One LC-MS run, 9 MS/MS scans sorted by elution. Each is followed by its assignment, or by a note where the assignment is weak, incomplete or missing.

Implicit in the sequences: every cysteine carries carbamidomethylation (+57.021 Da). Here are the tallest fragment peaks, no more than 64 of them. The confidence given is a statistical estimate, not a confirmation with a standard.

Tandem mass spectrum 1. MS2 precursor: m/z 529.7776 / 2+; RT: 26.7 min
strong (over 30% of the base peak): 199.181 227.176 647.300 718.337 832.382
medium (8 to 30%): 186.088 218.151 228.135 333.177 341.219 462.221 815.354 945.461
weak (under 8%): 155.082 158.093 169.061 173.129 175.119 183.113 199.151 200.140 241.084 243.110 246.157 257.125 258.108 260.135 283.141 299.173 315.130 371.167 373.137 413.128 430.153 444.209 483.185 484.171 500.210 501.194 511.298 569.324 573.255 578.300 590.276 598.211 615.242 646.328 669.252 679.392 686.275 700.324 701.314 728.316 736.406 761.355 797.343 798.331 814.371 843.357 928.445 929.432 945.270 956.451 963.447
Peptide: unassigned

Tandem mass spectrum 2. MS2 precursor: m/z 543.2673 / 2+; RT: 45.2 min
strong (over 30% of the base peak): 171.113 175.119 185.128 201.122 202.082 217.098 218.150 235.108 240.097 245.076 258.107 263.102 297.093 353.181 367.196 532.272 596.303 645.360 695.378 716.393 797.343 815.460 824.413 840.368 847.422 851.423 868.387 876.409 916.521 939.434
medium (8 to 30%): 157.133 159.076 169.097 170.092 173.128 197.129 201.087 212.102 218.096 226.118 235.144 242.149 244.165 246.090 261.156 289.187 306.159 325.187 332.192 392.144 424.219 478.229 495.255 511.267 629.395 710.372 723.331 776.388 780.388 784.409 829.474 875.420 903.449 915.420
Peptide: GLAM[Oxidation]DSIAAAK plus a sodium ion in place of a proton (+21.982 Da), site not determined [fairly high, 90%]
Explained peaks:
y2: 218.150
y3: 289.187
y9: 915.420
b2: 171.113
b3: 242.149
b8: 797.343
b9: 868.387
y2-NH3: 201.122
y8-CH4SO: 780.388
y9-CH4SO: 851.423
b4-CH4SO: 325.187
b10-CH4SO: 875.420
parent-CH4SO^2: 511.267

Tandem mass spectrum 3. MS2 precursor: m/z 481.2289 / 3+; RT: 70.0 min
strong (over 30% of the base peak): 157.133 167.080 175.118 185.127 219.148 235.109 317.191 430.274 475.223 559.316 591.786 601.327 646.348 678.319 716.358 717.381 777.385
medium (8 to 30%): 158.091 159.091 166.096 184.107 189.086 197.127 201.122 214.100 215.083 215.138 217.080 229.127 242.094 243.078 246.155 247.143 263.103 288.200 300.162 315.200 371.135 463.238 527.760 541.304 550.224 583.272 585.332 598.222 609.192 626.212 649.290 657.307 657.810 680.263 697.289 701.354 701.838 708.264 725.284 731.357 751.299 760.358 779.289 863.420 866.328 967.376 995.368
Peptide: QMQESVASELAAR with a sodium ion in place of a proton (+21.982 Da) (unlocalised) [fairly high, 90%]
Explained peaks:
y1: 175.118
y2: 246.155
y3: 317.191
y4: 430.274
y5: 559.316
y6: 646.348
y7: 717.381
y10^2: 527.760
y11^2: 591.786
y12^2: 657.307
b5: 626.212
b6: 725.284
y1-NH3: 158.091
y2-NH3: 229.127
y3-NH3: 300.162
y5-H2O: 541.304
y11-NH3^2: 583.272
b2-H2O: 242.094
b2-NH3: 243.078
b3-NH3: 371.135
b5-NH3: 609.192
b6-NH3: 708.264
b7-NH3: 779.289
b8-NH3: 866.328
b9-NH3: 995.368
a5: 598.222
a6: 697.289
parent-H2O^3: 475.223
internal LA-CO: 157.133
internal LA: 185.127
internal SE-CO: 189.086
internal SE: 217.080
y12^2 13C: 657.810

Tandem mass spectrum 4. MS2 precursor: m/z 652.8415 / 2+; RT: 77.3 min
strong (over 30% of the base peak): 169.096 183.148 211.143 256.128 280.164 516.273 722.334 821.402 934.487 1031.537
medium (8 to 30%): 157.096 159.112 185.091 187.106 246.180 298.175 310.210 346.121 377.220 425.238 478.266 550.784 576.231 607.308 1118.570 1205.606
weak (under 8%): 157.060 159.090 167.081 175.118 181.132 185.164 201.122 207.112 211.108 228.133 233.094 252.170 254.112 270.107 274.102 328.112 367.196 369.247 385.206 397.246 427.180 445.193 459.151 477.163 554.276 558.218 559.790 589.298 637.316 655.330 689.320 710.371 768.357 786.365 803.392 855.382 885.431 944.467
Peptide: VSSPLVDE[Methyl]SMVK [very low, 30%]
Explained peaks:
y2: 246.180
y3: 377.220
y5: 607.308
y6: 722.334
y7: 821.402
y8: 934.487
y9: 1031.537
y9^2: 516.273
y10: 1118.570
y10^2: 559.790
y11: 1205.606
b2: 187.106
y5-H2O: 589.298
y7-H2O: 803.392
y10-H2O^2: 550.784
b2-H2O: 169.096
b3-H2O: 256.128
a2: 159.112
internal SP-CO: 157.096
internal SP-H2O: 167.081
internal PL-CO: 183.148
internal SP: 185.091
internal PL: 211.143
internal SPL-H2O: 280.164
internal SPL: 298.175
internal PLV: 310.210
internal DE[Methyl]S-H2O: 328.112
internal DE[Methyl]S: 346.121
internal SSPL: 385.206
internal PLVD: 425.238
internal VDE[Methyl]S: 445.193
internal DE[Methyl]SM: 477.163
internal PLVDE[Methyl]S: 655.330

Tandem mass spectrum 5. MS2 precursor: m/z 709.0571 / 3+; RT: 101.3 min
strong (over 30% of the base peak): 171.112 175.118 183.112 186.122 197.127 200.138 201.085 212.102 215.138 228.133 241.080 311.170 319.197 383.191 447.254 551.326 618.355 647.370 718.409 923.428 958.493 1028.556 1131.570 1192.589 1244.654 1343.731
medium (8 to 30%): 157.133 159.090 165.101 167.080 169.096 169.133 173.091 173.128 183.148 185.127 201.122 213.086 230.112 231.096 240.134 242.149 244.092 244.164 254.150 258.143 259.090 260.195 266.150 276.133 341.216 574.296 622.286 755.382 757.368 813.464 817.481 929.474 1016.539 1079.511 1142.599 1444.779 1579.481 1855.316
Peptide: unidentified

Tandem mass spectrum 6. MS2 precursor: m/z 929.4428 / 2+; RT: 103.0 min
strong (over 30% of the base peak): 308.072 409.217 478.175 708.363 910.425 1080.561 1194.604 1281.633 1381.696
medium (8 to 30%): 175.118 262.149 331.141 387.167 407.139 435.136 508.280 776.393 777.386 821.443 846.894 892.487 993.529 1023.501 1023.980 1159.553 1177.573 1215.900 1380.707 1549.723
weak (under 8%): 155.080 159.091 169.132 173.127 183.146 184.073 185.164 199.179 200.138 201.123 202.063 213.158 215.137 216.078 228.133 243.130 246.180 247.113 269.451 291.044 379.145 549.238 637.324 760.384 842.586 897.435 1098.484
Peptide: unknown

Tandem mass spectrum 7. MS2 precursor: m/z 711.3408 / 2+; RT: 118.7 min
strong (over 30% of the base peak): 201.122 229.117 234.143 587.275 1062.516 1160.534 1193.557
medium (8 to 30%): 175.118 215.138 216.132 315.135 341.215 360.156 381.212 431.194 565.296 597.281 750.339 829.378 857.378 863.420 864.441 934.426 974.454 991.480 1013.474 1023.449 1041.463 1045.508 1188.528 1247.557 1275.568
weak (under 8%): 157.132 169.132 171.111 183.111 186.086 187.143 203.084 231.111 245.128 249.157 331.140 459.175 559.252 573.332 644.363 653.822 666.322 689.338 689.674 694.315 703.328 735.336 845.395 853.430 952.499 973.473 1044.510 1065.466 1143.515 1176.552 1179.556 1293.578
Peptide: no confident match

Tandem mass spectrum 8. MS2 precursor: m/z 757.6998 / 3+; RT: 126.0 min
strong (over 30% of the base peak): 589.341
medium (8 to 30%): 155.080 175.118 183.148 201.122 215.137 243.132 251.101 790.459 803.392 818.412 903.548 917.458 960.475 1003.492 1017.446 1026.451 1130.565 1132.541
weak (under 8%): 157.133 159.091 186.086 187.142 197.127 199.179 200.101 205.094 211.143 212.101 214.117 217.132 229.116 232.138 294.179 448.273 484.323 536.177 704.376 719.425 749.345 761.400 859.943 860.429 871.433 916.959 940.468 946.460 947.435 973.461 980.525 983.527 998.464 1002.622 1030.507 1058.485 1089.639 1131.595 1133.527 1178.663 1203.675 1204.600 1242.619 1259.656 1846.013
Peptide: no peptide assigned

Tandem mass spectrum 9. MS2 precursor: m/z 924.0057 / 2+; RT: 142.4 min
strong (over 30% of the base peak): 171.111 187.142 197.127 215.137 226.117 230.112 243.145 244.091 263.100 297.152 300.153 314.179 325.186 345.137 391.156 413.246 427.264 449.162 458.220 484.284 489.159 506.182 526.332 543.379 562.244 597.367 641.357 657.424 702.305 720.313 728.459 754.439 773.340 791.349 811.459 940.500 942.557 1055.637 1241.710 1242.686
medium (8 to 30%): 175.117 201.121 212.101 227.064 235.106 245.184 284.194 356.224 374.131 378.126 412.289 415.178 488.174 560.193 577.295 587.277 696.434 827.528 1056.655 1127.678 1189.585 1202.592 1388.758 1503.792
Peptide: LTQDFDALDVANKIGII selected as M+1 [high, 99%]
Explained peaks:
y2: 245.184
y5: 543.379
y6: 657.424
y7: 728.459
y8: 827.528
y9: 942.557
y10: 1055.637
y12: 1241.710
y13: 1388.758
y14: 1503.792
b2: 215.137
b4: 458.220
b6: 720.313
b7: 791.349
y3-H2O: 284.194
b2-H2O: 197.127
b3-H2O: 325.186
b5-H2O: 587.277
b6-H2O: 702.305
b7-H2O: 773.340
a2: 187.142
internal DAL: 300.153
internal ANK: 314.179
internal TQD: 345.137
internal NKI: 356.224
internal DFD: 378.126
internal QDF: 391.156
internal KIGI: 412.289
internal VANK: 413.246
internal DALD: 415.178
internal ANKI: 427.264
internal DFDA: 449.162
internal QDFD: 506.182

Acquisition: Enzyme: trypsin. Instrument = Q Exactive; fragmentation = HCD.